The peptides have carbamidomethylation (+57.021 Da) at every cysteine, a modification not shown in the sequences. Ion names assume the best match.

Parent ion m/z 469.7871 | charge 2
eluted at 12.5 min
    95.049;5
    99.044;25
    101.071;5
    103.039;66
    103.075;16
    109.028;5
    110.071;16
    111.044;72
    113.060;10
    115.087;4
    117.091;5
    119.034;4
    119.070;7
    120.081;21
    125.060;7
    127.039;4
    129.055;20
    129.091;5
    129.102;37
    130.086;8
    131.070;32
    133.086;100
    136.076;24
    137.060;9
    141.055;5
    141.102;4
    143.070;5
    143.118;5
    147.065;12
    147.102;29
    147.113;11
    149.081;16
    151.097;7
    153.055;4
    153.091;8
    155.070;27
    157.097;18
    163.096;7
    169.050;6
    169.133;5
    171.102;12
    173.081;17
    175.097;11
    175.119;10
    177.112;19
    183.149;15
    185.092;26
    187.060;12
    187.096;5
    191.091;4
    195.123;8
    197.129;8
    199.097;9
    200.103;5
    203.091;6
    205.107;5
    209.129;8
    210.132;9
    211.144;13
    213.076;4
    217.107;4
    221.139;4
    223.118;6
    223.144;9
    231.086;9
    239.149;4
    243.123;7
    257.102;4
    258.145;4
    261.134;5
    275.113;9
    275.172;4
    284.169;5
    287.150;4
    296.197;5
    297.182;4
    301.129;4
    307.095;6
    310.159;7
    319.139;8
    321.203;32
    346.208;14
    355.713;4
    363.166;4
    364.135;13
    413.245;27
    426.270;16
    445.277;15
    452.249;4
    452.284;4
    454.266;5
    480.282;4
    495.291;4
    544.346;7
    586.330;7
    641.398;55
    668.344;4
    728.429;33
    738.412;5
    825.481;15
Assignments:
mz,ion
147.11,y1
275.17,y2
346.21,y3
445.28,y4
223.14,y4(2+)
544.35,y5
641.40,y6
321.20,y6(2+)
728.43,y7
825.48,y8
413.25,y8(2+)
211.14,b2
129.10,y1-H2O
130.09,y1-NH3
258.15,y2-NH3
355.71,y7-H2O(2+)
183.15,a2
296.20,internal PVV
480.28,internal PSPVV
495.29,internal PVVAQ
101.07,imm(Q)
Putative IDs:
1) LPSPVVAQK (confidence 0.99)
Chemical formula: C43H75N11O12
Calculated mass: 937.5597 Da
Error: -0.0 ppm
Share of listed intensity explained: 25%
Cleavage: one end was not made by the enzyme
Order not shown by the fragments: none

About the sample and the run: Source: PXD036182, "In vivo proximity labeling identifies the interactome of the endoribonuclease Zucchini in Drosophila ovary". This one is from Drosophila melanogaster. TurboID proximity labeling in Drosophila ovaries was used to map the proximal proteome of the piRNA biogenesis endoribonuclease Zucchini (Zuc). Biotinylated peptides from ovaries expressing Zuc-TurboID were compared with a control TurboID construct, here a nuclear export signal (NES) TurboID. Experimental condition: material: ovary; genotype: transgenic Zucchini-TurboID; treatment: bait: Zucchini-TurboID; extract: streptavidin-enriched biotinylated peptides. The sample was digested using trypsin. How were the spectra acquired? On Orbitrap Eclipse, using HCD.